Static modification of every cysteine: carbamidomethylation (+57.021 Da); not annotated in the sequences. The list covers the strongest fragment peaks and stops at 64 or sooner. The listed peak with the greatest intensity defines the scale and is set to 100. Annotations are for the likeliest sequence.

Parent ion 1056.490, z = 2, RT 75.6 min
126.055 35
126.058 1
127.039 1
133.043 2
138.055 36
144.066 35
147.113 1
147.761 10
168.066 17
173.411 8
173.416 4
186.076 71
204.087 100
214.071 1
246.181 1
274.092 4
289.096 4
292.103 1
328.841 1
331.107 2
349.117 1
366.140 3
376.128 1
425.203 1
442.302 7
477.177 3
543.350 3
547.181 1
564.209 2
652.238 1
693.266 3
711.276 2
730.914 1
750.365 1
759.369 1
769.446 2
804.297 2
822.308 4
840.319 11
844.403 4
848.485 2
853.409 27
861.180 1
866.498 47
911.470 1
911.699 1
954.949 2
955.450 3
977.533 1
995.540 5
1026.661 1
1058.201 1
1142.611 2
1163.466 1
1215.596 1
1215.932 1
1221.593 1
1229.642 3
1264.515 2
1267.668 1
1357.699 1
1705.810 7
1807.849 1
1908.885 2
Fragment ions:
147.113  y1 +K
246.181  y2 +V
442.302  y4 +PV
543.350  y5 +T
769.446  y7 +PE
866.498  y8 +P
995.540  y9 +E
1142.611  y10 +F
1229.642  y11 +S
1357.699  y12 +Q
759.369  y13(2+) +C
848.485  y8-18
977.533  y9-18
750.365  y13-18(2+)
133.043  immonium C(cam)
Suggested sequence: S(hexnac)T(hexnac)CQSFEPPETPVVK
Confidence: 0.90
Formula: C90H142N20O36S
Theoretical neutral mass: 2110.9616 Da
Bond coverage: 11 of 14
Source protein: Macrophage colony-stimulating factor 1 (CSF1, P09603)
Neutral mass: 2110.965 Da
Stretches of unproven order: S1-T2, P9-E10, P12-V13

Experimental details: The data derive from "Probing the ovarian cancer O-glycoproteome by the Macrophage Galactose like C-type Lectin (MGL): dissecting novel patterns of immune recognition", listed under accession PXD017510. Sample origin: Homo sapiens. Sample details: strain: OVCAR-3; material: secretome (conditioned culture medium); genotype: COSMC knockout (SimpleCell); medium: RPMI 1640 with 10% fetal calf serum; health: ovarian cancer; extract: VVA lectin weak affinity chromatography Tn-glycopeptide enrichment. For digestion, trypsin was used. Instrument: Orbitrap Fusion (fragmentation by HCD).